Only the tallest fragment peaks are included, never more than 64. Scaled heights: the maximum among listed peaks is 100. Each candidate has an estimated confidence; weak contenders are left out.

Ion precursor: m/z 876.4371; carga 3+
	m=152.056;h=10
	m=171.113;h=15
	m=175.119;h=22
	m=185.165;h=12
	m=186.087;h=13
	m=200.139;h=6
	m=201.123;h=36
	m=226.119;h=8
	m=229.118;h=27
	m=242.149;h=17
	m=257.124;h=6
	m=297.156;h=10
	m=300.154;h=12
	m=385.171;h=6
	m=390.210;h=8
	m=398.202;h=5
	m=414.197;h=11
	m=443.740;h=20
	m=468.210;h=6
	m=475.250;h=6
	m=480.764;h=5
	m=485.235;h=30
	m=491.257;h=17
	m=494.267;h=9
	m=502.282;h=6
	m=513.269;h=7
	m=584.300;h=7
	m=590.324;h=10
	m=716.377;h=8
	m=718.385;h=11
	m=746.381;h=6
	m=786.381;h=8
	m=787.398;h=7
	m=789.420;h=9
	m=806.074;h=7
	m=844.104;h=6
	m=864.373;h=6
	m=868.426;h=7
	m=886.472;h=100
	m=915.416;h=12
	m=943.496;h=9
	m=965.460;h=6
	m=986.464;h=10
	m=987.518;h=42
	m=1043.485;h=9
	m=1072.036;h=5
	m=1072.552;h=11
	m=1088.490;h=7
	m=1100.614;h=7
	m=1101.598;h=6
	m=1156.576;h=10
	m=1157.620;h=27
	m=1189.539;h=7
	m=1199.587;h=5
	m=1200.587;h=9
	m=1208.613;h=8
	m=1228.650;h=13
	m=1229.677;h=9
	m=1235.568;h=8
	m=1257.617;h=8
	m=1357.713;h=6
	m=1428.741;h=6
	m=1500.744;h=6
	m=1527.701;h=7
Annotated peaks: [(886.47, "y9"), (987.52, "y10"), (201.12, "a2"), (485.24, "b5"), (1157.62, "y12"), (229.12, "b2"), (175.12, "y1"), (443.74, "y9^2"), (491.26, "y5"), (242.15, "int(AGI)"), (171.11, "int(GI)"), (1228.65, "y13"), (186.09, "int(AN)"), (300.15, "b3"), (414.20, "b4"), (718.39, "y7"), (297.16, "int(PAQ)"), (590.32, "y6"), (494.27, "y10^2"), (789.42, "y8"), (390.21, "y4"), (1100.61, "y11"), (513.27, "int(PSAEK)"), (1527.70, "b16"), (584.30, "int(PSAEKA)"), (257.12, "int(ANA)"), (468.21, "b5-17"), (200.14, "int(KA)"), (1428.74, "y15"), (1357.71, "y14"), (385.17, "int(PSAE)"), (1072.04, "y22^2"), (1199.59, "b12"), (398.20, "int(TPAQ)")]
Hits:
- DIANAPSAEKAMAEAGITPAQVTGTGR (0.99)
PTMs: none; Calculated mass: 2626.3021 Da; Precursor mass error: -4.8 ppm; Intensity explained: 70%; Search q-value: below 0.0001; From protein: Dihydrolipoyllysine-residue succinyltransferase component of 2-oxoglutarate dehydrogenase complex (sucB, Q5LXC8); Location: 202-228; Taxon: Ruegeria pomeroyi; Order not fixed by the main ion series: D1-I2, P6-M12, G24-G26

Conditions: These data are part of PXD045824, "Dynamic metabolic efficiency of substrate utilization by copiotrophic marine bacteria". Species in the dataset: Alteromonas macleodii and Ruegeria pomeroyi DSS-3. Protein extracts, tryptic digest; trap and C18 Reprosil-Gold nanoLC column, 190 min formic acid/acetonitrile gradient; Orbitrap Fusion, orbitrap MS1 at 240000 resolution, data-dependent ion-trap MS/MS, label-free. Proteolysis was carried out with trypsin. Tandem mass spectra were obtained on Orbitrap Fusion.